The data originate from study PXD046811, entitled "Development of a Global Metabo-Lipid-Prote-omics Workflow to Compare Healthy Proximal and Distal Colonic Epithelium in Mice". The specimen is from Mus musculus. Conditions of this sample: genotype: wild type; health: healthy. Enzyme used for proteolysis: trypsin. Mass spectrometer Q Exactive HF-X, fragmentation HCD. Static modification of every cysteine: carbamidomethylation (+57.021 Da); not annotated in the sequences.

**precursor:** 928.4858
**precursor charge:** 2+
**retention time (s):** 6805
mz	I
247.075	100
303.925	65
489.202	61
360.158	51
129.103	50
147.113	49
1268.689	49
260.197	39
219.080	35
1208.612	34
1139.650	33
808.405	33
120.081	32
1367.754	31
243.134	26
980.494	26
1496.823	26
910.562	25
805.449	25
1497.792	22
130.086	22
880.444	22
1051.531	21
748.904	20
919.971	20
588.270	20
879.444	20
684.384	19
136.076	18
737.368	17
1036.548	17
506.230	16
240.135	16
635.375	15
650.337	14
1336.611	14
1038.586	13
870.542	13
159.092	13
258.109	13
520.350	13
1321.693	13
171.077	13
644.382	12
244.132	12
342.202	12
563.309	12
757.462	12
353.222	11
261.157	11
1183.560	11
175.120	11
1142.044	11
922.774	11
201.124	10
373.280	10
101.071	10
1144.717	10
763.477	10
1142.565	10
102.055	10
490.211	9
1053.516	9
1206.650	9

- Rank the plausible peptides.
  DMIEVETQFKDFLLK
Conf.: probable, 90%

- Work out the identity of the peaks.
  Q immonium (101.071), E immonium (102.055), F immonium (120.081), y1-H2O (129.103), y1-NH3 (130.086), y1 (147.113), a2 (219.080), IE internal (243.134), KD internal (244.132), b2 (247.075), y2 (260.197), IEV internal (342.202), b3 (360.158), y3 (373.280), b4 (489.202), y4 (520.350), b5 (588.270), y5 (635.375), y11 2+ (684.384), y12 2+ (748.904), y6 (763.477), y13 2+ (805.449), prec-NH3 2+ (919.971), y9 (1139.650), y10 (1268.689), b11 (1336.611), y11 (1367.754)

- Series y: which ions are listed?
  y1, y2, y3, y4, y5, y6, y9, y10, y11, y12 and y13.

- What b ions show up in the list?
  b2, b3, b4, b5 and b11.

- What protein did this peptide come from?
  Endoplasmic reticulum aminopeptidase 1 (Erap1, Q9EQH2), residues 680 to 694.

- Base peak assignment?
  At m/z 247.075 the ion is b2, which denotes the first 2 residues (DM), charge 1+.